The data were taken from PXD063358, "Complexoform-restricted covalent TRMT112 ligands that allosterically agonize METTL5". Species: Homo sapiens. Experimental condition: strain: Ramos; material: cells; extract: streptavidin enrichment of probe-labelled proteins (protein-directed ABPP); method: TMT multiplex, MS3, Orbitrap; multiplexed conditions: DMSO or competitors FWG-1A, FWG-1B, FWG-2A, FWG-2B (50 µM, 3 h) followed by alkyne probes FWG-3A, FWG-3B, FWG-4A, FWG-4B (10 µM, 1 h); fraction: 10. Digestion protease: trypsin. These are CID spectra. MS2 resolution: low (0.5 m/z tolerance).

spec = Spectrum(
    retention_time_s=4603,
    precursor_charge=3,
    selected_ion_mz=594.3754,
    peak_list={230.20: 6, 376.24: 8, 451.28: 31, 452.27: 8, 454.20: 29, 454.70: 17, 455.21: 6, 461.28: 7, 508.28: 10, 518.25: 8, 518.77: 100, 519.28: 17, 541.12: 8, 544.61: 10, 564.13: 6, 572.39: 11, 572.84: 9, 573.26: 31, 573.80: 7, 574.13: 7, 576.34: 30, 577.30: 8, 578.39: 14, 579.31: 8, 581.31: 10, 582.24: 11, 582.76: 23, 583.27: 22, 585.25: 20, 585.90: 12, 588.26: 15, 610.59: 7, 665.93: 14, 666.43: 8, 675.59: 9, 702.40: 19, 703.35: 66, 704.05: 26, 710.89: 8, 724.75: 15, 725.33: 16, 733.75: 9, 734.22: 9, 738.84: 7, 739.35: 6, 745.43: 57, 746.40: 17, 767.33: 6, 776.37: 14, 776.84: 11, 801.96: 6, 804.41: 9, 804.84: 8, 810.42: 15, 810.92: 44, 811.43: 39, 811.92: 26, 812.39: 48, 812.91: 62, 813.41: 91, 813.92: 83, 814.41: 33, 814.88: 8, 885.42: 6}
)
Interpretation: [TMTpro]-AK[TMTpro]LDFFK[TMTpro] 0.75; something else 0.25
Neutral mass: 1780.104 Da
Peak labels: [(451.28, "y(1)"), (745.43, "y(3)"), (703.35, "y(6)²⁺"), (376.24, "b(1)"), (461.28, "b(3)²⁺"), (518.77, "b(4)²⁺"), (665.93, "b(6)²⁺"), (452.27, "y(1) 13C"), (746.40, "y(3) 13C")]